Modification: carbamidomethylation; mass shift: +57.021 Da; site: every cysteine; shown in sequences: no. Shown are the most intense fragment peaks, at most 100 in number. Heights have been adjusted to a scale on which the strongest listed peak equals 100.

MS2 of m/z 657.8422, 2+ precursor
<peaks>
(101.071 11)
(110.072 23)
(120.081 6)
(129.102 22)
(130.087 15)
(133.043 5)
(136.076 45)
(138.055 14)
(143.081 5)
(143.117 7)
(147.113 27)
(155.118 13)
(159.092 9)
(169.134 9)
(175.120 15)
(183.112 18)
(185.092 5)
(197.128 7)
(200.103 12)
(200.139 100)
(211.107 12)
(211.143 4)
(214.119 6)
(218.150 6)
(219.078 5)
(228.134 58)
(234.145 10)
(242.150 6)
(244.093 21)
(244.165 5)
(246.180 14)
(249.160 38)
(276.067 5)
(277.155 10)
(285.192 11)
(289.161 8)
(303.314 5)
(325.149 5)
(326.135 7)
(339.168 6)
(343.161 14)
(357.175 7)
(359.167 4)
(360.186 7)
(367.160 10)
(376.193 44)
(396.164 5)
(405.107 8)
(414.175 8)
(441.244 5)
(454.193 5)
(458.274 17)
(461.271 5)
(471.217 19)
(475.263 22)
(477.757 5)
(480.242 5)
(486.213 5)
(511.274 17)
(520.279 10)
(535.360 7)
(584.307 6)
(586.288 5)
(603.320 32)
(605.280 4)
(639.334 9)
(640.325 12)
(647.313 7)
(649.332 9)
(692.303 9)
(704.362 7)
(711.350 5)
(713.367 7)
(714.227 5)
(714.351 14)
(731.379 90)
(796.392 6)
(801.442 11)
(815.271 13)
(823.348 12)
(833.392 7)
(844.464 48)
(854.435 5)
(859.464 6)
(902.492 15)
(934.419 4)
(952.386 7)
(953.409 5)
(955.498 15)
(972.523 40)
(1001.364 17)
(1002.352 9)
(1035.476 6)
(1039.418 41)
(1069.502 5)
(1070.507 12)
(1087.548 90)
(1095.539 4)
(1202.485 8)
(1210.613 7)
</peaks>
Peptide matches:
#1 NLDQIQQVSNR, probability 99%
Modified residues: none | Elemental formula: C53H91N19O20 | Calculated mass: 1313.6688 Da | Bond coverage: 9 of 10 | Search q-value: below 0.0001 | Precursor neutral mass: 1313.670 Da
Matched peaks: 175.12 y1 +R; 289.16 y2 +N; 376.19 y3 +S; 475.26 y4 +V; 603.32 y5 +Q; 731.38 y6 +Q; 844.46 y7 +I; 972.52 y8 +Q; 1087.55 y9 +D; 228.13 b2 +NL; 343.16 b3 +D; 471.22 b4 +Q; 584.31 b5 +I; 359.17 y3-NH3; 586.29 y5-NH3; 713.37 y6-H2O; 714.35 y6-NH3; 955.50 y8-NH3; 477.76 y8-H2O^2; 211.11 b2-NH3; 325.15 b3-H2O; 326.14 b3-NH3; 454.19 b4-NH3; 200.14 a2; 649.33 p-NH3^2; 242.15 internal QI; 244.09 internal DQ; 357.18 internal LDQ; 101.07 Q immonium

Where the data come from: Enzymatic digestion was performed using trypsin. Fragmentation = HCD.